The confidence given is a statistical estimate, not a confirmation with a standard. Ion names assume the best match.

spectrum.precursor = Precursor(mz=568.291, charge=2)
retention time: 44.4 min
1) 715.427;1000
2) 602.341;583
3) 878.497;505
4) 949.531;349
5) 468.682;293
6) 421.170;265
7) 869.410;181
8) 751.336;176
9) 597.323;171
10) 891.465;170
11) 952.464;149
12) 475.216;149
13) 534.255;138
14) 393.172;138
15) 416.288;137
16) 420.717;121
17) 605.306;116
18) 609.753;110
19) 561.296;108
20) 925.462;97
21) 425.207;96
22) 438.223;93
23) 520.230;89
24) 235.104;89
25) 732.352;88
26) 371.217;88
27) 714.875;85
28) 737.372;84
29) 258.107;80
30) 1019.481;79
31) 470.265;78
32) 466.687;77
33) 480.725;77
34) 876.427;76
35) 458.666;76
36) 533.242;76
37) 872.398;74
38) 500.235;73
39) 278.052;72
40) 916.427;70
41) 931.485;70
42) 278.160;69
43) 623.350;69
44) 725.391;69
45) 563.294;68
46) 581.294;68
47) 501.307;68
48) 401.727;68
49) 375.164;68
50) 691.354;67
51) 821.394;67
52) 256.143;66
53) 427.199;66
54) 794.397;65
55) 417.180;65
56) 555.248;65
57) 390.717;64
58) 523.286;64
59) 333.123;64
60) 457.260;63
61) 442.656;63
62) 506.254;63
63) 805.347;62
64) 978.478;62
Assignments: 416.29 is y4, 602.34 is y6, 715.43 is y7, 878.50 is y8, 949.53 is y9, 258.11 is b3, 421.17 is b4, 534.26 is b5, 393.17 is a4
Interpretation: ADAYIADVVAK, strong, 90%
Modifications: none | Cleavages seen: 5 of 10 | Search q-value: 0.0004 | Neutral mass: 1134.567 Da | Stretches of unproven order: A1-D2, A6-D7, V8-K11

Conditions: Proteins were proteolysed with trypsin. Acquisition was done on timsTOF Pro.